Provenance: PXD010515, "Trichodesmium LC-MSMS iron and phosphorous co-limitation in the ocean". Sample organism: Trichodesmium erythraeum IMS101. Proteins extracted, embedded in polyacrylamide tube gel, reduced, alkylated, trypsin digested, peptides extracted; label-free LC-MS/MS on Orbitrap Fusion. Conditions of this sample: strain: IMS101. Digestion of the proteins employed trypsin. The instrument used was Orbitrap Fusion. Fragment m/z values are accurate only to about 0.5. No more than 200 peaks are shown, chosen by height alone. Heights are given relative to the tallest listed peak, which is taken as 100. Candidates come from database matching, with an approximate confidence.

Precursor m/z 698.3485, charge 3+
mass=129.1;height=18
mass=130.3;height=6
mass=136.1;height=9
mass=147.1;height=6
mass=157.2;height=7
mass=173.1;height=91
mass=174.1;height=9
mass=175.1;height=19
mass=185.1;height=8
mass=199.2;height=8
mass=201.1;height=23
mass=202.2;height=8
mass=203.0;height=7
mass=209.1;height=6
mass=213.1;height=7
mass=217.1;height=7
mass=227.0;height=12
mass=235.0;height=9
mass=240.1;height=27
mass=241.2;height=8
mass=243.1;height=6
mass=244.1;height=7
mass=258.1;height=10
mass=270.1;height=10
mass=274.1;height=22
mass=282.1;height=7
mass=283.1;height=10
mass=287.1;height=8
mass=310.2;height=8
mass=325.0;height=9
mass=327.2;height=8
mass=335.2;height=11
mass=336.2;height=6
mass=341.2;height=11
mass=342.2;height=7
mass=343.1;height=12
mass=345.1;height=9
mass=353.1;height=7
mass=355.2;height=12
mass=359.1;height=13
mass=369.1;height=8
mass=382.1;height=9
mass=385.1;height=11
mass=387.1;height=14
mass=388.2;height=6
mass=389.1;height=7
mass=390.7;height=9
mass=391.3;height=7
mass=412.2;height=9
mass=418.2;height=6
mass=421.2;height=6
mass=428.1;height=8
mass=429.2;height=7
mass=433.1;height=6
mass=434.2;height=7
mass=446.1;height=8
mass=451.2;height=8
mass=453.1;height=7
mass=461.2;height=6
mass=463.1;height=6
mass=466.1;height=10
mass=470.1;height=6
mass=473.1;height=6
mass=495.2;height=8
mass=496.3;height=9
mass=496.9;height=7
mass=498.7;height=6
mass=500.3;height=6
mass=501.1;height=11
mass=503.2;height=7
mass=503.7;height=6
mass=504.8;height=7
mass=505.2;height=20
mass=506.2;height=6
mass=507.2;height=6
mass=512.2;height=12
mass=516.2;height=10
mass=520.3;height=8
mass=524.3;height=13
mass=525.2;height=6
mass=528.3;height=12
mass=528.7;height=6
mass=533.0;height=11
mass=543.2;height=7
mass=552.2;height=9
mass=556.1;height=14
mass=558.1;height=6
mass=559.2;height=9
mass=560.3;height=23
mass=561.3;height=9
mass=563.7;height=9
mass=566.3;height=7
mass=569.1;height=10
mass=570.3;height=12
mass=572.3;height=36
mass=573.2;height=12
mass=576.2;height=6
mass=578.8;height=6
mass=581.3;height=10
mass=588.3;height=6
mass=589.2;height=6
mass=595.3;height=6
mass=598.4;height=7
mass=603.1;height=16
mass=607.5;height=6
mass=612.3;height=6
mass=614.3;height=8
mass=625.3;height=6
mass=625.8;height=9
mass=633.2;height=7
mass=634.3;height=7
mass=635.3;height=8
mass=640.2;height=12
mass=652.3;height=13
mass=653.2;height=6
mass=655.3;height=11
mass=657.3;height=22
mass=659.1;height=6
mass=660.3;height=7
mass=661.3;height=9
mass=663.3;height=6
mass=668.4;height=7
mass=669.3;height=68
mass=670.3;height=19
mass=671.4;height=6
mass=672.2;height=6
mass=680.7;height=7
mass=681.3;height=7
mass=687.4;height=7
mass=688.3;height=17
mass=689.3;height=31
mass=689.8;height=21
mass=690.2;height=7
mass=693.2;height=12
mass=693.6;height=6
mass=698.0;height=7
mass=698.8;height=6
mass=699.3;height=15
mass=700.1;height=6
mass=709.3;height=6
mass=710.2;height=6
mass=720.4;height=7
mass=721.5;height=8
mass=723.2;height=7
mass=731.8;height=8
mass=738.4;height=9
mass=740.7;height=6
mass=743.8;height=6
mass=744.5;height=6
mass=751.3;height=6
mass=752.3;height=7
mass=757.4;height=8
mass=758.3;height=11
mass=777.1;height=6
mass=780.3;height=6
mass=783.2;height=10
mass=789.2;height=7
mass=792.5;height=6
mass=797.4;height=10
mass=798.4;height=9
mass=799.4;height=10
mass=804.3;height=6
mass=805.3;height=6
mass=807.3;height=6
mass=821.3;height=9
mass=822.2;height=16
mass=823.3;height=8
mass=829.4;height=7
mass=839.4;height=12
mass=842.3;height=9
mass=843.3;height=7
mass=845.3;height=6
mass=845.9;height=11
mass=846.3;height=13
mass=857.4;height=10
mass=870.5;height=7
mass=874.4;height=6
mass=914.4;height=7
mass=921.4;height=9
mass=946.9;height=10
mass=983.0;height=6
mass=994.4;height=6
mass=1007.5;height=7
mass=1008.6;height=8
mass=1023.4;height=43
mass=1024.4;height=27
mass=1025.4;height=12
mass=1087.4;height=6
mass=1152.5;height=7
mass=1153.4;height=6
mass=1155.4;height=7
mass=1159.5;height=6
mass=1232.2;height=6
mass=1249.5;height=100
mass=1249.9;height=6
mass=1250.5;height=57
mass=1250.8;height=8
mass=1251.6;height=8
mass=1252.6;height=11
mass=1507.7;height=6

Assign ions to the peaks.
173.1,a2
175.1,y1
201.1,b2
270.1,b3-H2O
335.2,y5 2+
343.1,y2-H2O
385.1,b4-H2O
512.2,y8 2+
572.3,y4
573.2,y4 iso1
625.3,y10 2+
652.3,y5-NH3
653.2,y5-NH3 iso1
669.3,y5
670.3,y5 iso1
688.3,a7
689.3,y11 2+
797.4,y6
845.9,y14 2+
946.9,y16 2+
1023.4,y8
1024.4,y8 iso1
1152.5,y9
1153.4,y9 iso1
1249.5,y10

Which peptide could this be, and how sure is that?
  SISDAIEKPEPEQPPNWR - 0.99